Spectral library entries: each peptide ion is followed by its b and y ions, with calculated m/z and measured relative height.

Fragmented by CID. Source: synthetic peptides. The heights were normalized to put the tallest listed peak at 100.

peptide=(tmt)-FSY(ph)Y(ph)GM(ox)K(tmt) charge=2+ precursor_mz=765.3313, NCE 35
[
(1154.387, 31%) "b6"
(1153.424, 22%) "y6"
(1066.392, 9%) "y5"
(1007.351, 12%) "b5"
(950.330, 5%) "b4"
(823.362, 8%) "y4"
(707.300, 100%) "b3"
(580.333, 8%) "y3"
(577.216, 2%) "y6²⁺"
(523.311, 13%) "y2"
(464.271, 12%) "b2"
(377.239, 61%) "b1"
(376.276, 58%) "y1"
]

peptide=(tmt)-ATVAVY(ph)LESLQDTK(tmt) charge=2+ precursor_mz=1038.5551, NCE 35
[
(1775.903, 15%) "y13"
(1700.835, 20%) "b13"
(1674.855, 17%) "y12"
(1599.787, 69%) "b12"
(1575.787, 83%) "y11"
(1504.750, 41%) "y10"
(1484.760, 23%) "b11"
(1405.681, 48%) "y9"
(1356.701, 7%) "b10"
(1243.617, 11%) "b9"
(1162.652, 39%) "y8"
(1156.585, 58%) "b8"
(1049.568, 28%) "y7"
(1027.543, 19%) "b7"
(920.525, 86%) "y6"
(914.459, 42%) "b6"
(888.455, 11%) "y13²⁺"
(833.493, 34%) "y5"
(788.397, 10%) "y11²⁺"
(752.879, 4%) "y10²⁺"
(720.409, 42%) "y4"
(703.344, 12%) "y9²⁺"
(671.429, 58%) "b5"
(592.350, 28%) "y3"
(581.829, 4%) "y8²⁺"
(572.361, 72%) "b4"
(501.323, 58%) "b3"
(477.323, 96%) "y2"
(402.255, 30%) "b2"
(376.276, 100%) "y1"
(301.207, 12%) "b1"
]

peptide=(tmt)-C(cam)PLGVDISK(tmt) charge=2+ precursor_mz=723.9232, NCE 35
[
(1071.571, 6%) "b8"
(1057.646, 100%) "y8"
(984.539, 8%) "b7"
(960.593, 4%) "y7"
(871.455, 63%) "b6"
(847.509, 22%) "y6"
(790.487, 7%) "y5"
(756.428, 14%) "b5"
(691.419, 27%) "y4"
(657.359, 13%) "b4"
(600.338, 13%) "b3"
(576.392, 75%) "y3"
(529.326, 6%) "y8²⁺"
(487.254, 2%) "b2"
(463.308, 18%) "y2"
(390.201, 59%) "b1"
(376.276, 14%) "y1"
]

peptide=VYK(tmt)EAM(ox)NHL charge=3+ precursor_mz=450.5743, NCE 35
[
(730.319, 8%) "y6"
(625.824, 19%) "y8²⁺"
(620.397, 4%) "b3"
(609.811, 8%) "b8²⁺"
(601.276, 13%) "y5"
(544.292, 100%) "y7²⁺"
(530.239, 14%) "y4"
(484.260, 2%) "b6²⁺"
(410.742, 12%) "b5²⁺"
(383.204, 3%) "y3"
(375.223, 11%) "b4²⁺"
(365.663, 3%) "y6²⁺"
(310.702, 19%) "b3²⁺"
(269.161, 1%) "y2"
(263.139, 12%) "b2"
]

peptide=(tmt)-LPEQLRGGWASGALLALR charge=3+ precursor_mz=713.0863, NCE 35
[
(1171.658, 7%) "y12"
(1114.637, 2%) "y11"
(1057.615, 1%) "y10"
(982.070, 7%) "b17²⁺"
(925.528, 22%) "b16²⁺"
(898.002, 100%) "y17²⁺"
(890.009, 22%) "b15²⁺"
(871.536, 8%) "y9"
(849.476, 2%) "y16²⁺"
(833.467, 28%) "b14²⁺"
(810.492, 3%) "b5"
(800.499, 9%) "y8"
(784.955, 21%) "y15²⁺"
(776.925, 23%) "b13²⁺"
(741.407, 4%) "b12²⁺"
(720.925, 2%) "y14²⁺"
(697.408, 9%) "b4"
(669.380, 4%) "b10²⁺"
(664.383, 1%) "y13²⁺"
(656.445, 3%) "y6"
(633.861, 3%) "b9²⁺"
(586.333, 1%) "y12²⁺"
(585.408, 2%) "y5"
(569.350, 7%) "b3"
(540.822, 3%) "b8²⁺"
(483.800, 5%) "b6²⁺"
(472.324, 2%) "y4"
(359.240, 1%) "y3"
(343.254, 13%) "b1"
]

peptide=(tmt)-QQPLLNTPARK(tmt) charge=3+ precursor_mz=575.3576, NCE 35
[
(1238.778, 4%) "y9"
(1024.599, 4%) "b7"
(923.551, 8%) "b6"
(915.557, 4%) "y6"
(809.508, 14%) "b5"
(801.514, 2%) "y5"
(700.467, 6%) "y4"
(696.424, 18%) "b4"
(683.922, 100%) "y10²⁺"
(674.899, 39%) "b10²⁺"
(619.893, 92%) "y9²⁺"
(603.414, 10%) "y3"
(514.824, 10%) "y7²⁺"
(486.287, 51%) "b2"
(458.282, 12%) "y6²⁺"
(401.261, 6%) "y5²⁺"
(376.276, 16%) "y1"
(358.229, 27%) "b1"
(350.737, 8%) "y4²⁺"
]

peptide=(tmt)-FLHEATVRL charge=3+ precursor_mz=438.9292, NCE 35
[
(688.399, 68%) "y6"
(627.382, 30%) "b3"
(559.356, 96%) "y5"
(490.323, 100%) "b2"
(488.319, 44%) "y4"
(464.758, 5%) "b6²⁺"
(414.234, 42%) "b5²⁺"
(413.233, 9%) "y7²⁺"
(387.271, 10%) "y3"
(378.716, 100%) "b4²⁺"
(377.239, 8%) "b1"
(314.194, 90%) "b3²⁺"
(288.203, 11%) "y2"
(244.663, 3%) "y4²⁺"
]

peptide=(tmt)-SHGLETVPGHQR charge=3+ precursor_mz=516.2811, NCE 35
[
(953.525, 6%) "b7"
(923.469, 1%) "y8"
(854.457, 2%) "b6"
(794.427, 3%) "y7"
(753.409, 2%) "b5"
(693.379, 3%) "y6"
(624.367, 2%) "b4"
(622.833, 2%) "b10²⁺"
(594.311, 100%) "y5"
(497.258, 5%) "y4"
(477.266, 11%) "b7²⁺"
(462.238, 2%) "y8²⁺"
(454.261, 13%) "b2"
(440.236, 2%) "y3"
(427.732, 29%) "b6²⁺"
(377.208, 16%) "b5²⁺"
(347.193, 2%) "y6²⁺"
(312.687, 4%) "b4²⁺"
(303.178, 2%) "y2"
(297.659, 22%) "y5²⁺"
(256.145, 2%) "b3²⁺"
(227.634, 1%) "b2²⁺"
(220.622, 2%) "y3²⁺"
(175.119, 1%) "y1"
]